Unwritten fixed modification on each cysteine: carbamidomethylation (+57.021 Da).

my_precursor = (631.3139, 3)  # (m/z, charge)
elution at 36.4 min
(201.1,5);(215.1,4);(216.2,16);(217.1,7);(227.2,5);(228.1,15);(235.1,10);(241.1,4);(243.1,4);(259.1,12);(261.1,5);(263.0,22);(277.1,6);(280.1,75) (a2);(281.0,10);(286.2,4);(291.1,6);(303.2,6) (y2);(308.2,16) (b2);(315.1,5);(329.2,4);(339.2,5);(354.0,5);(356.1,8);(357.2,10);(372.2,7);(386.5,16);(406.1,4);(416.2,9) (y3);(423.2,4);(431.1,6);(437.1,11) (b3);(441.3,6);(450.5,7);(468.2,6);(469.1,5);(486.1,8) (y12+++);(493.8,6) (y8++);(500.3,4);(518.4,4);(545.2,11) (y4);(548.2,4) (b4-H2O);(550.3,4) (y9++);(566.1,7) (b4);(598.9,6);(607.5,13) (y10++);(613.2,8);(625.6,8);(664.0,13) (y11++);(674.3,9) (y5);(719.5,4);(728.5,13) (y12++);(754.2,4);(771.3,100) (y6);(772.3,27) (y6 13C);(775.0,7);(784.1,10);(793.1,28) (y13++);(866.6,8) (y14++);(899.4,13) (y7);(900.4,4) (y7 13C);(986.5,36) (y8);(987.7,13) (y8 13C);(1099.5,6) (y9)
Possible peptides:
1) CFEELNISKPEEIQR [0.99]
Modified residues: only the fixed ones | Elemental formula: C81H130N22O28S | Theoretical neutral mass: 1890.9146 Da | Mass error: +2.8 ppm | From protein: Bifunctional homocysteine S-methyltransferase/5,10-methylenetetrahydrofolate reductase (yitJ, O06745) | Observed mass: 1890.920 Da

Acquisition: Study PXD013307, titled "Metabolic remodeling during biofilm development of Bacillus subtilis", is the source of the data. The sample comes from Bacillus subtilis subsp. subtilis NCIB 3610 = ATCC 6051 = DSM 10. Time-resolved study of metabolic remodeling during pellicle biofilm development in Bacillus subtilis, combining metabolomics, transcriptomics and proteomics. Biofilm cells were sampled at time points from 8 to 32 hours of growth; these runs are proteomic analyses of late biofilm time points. The enzyme used for digestion was trypsin. Spectra were acquired by HCD fragmentation. Expect fragment mass errors of up to 0.5 m/z.